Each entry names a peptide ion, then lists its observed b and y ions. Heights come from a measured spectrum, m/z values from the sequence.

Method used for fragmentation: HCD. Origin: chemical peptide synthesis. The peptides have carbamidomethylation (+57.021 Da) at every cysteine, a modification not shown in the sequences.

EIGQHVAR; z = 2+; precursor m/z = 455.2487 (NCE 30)
175.119 842 "y1",
243.134 165 "b2",
334.185 485 "y6 2+",
345.224 144 "y3",
482.283 628 "y4",
667.363 999 "y6"

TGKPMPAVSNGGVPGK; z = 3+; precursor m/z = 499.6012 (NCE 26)
147.113 99 "y1",
159.076 11 "b2",
204.134 73 "y2",
287.171 36 "b3",
301.187 968 "y3",
306.662 115 "b6 2+",
314.674 34 "y7 2+",
342.181 245 "b7 2+",
358.190 68 "y8 2+",
391.715 147 "b8 2+",
400.255 23 "y4",
435.231 65 "b9 2+",
457.277 74 "y5",
491.769 43 "y11 2+",
514.298 374 "y6",
515.265 221 "b5",
520.763 14 "b11 2+",
549.274 18 "b12 2+",
612.317 16 "b6",
628.341 303 "y7",
683.354 999 "b7",
715.373 662 "y8",
782.423 264 "b8",
814.442 135 "y9",
869.455 93 "b9",
885.479 21 "y10",
1097.541 14 "b12"

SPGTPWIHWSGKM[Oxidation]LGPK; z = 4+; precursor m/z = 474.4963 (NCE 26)
147.113 117 "y1",
185.092 178 "b2",
242.114 19 "b3",
244.166 54 "y2",
301.187 48 "y3",
343.161 62 "b4",
386.203 88 "y10 3+",
414.271 62 "y4",
417.231 26 "y8 2+",
423.897 24 "y11 3+",
440.214 19 "b5",
510.271 106 "y9 2+",
518.275 999 "y13 3+",
551.957 146 "y14 3+",
561.307 51 "y5",
570.964 89 "y15 3+",
578.800 208 "y10 2+",
603.315 165 "y16 3+",
635.342 134 "y11 2+",
689.401 29 "y6",
728.382 109 "y12 2+",
746.423 26 "y7",
776.908 408 "y13 2+",
827.432 21 "y14 2+",
833.455 43 "y8",
1019.534 43 "y9"

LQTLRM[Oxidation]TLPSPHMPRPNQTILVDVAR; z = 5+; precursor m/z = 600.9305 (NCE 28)
175.119 176 "y1",
242.150 669 "b2",
345.224 439 "y3",
430.737 125 "b7 2+",
460.251 724 "y4",
464.587 126 "b12 3+",
487.279 201 "b8 2+",
559.320 897 "y5",
579.321 347 "b10 2+",
615.337 451 "y16 3+",
644.348 168 "y17 3+",
672.404 788 "y6",
676.698 682 "y18 3+",
696.377 289 "b12 2+",
705.703 590 "b18 3+",
714.393 420 "y19 3+",
739.386 902 "b19 3+",
739.926 999 "y13 2+",
777.080 527 "b20 3+",
805.446 360 "y14 2+",
814.775 703 "b21 3+",
1014.544 177 "y18 2+"

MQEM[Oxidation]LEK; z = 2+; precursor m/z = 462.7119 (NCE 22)
147.113 153 "y1",
260.106 403 "b2",
276.155 46 "y2",
389.149 43 "b3",
389.239 17 "y3",
397.192 157 "y6 2+",
536.275 82 "y4",
649.268 48 "b5",
665.317 999 "y5",
778.311 84 "b6",
793.376 631 "y6"

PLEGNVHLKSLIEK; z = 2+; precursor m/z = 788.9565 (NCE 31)
147.113 401 "y1",
211.144 798 "b2",
276.155 854 "y2",
340.187 494 "b3",
389.239 403 "y3",
397.208 185 "b4",
484.300 100 "y8 2+",
494.782 63 "b9 2+",
502.324 154 "y4",
511.251 336 "b5",
533.835 29 "y9 2+",
538.298 167 "b10 2+",
589.356 609 "y5",
590.856 43 "y10 2+",
594.840 270 "b11 2+",
610.320 420 "b6",
619.367 509 "y11 2+",
651.382 375 "b12 2+",
683.888 999 "y12 2+",
715.904 629 "b13 2+",
717.451 530 "y6",
740.430 655 "y13 2+",
747.378 574 "b7",
830.535 491 "y7",
860.462 517 "b8",
967.594 954 "y8",
988.557 263 "b9",
1066.662 191 "y9",
1075.589 81 "b10",
1180.705 124 "y10",
1188.674 280 "b11",
1237.726 425 "y11",
1301.758 477 "b12",
1366.769 413 "y12",
1430.800 191 "b13",
1479.853 73 "y13"

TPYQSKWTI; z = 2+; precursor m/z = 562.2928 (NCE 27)
132.102 298 "y1",
199.108 230 "b2",
233.150 346 "y2",
362.171 108 "b3",
446.222 134 "b7 2+",
463.243 138 "y7 2+",
490.230 102 "b4",
496.745 287 "b8 2+",
511.769 999 "y8 2+",
634.356 304 "y5",
705.357 162 "b6",
762.414 236 "y6",
891.436 228 "b7",
925.478 370 "y7",
992.484 191 "b8",
1022.531 74 "y8"

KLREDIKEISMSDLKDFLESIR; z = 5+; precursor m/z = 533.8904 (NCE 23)
175.119 148 "y1",
188.121 60 "y3 2+",
242.186 55 "b2",
375.235 654 "y3",
404.903 98 "b10 3+",
441.570 92 "y11 3+",
448.583 193 "b11 3+",
485.250 75 "y12 3+",
504.278 999 "y4",
504.280 999 "y8 2+",
515.936 260 "b13 3+",
560.822 397 "y9 2+",
606.851 255 "b10 2+",
617.362 120 "y5",
618.335 368 "y10 2+",
642.357 99 "b5",
661.851 649 "y11 2+",
672.371 185 "b11 2+",
683.694 603 "b17 3+",
721.389 276 "b18 3+",
727.371 219 "y12 2+",
764.403 118 "b19 3+",
770.887 128 "y13 2+",
829.943 90 "b14 2+"

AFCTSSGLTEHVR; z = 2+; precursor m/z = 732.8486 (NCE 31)
175.119 351 "y1",
219.113 279 "b2",
274.187 104 "y2",
379.143 254 "b3",
411.246 258 "y3",
540.289 211 "y4",
543.781 100 "y10 2+",
623.796 334 "y11 2+",
641.337 245 "y5",
697.330 125 "y12 2+",
754.421 182 "y6",
811.442 521 "y7",
898.474 843 "y8",
985.506 999 "y9",
1086.554 878 "y10",
1246.584 469 "y11"